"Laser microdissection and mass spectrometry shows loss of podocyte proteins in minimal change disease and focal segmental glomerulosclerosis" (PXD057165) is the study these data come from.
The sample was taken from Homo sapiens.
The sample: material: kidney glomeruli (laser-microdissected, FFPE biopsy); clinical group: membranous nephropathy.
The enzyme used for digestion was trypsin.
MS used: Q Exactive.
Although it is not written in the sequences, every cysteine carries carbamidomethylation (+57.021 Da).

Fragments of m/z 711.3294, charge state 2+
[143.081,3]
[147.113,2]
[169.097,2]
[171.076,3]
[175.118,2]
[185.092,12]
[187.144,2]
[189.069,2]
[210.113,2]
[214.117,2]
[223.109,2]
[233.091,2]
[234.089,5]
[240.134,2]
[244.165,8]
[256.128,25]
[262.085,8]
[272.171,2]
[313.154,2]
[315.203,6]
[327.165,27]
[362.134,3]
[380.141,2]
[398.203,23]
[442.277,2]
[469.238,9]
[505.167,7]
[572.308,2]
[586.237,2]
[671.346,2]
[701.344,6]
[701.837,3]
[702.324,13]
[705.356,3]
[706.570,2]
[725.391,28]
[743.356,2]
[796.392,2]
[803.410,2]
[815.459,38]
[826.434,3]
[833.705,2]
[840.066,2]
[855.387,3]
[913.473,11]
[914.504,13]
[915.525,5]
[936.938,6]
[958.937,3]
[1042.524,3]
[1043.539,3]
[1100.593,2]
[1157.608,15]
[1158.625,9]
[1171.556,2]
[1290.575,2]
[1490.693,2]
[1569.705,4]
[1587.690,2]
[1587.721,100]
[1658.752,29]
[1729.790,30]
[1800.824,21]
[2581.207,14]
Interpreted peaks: y_1 = 175.118, a_2 = 223.109, b_2-18 = 233.091, y_2 = 272.171, b_3-18 = 362.134, b_3 = 380.141, y_4 = 442.277, prec-18(2+) = 702.324, y_7 = 725.391, y_8 = 826.434, y_9 = 913.473, y_10 = 1042.524, y_11 = 1171.556
Best match: YSEESTPADLGPR, probability 90%
Mods: none; Molecular formula: C60H92N16O24; Precursor mass error: -2.0 ppm; Share of listed intensity explained: 14%; Bond coverage: 8 of 12; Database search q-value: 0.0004; From protein: Protein Shroom2 (SHROOM2, Q13796); Location: 1021-1033; Neutral mass: 1420.644 Da; Order not fixed by the main ion series: Y1-S2, P7-D9, L10-G11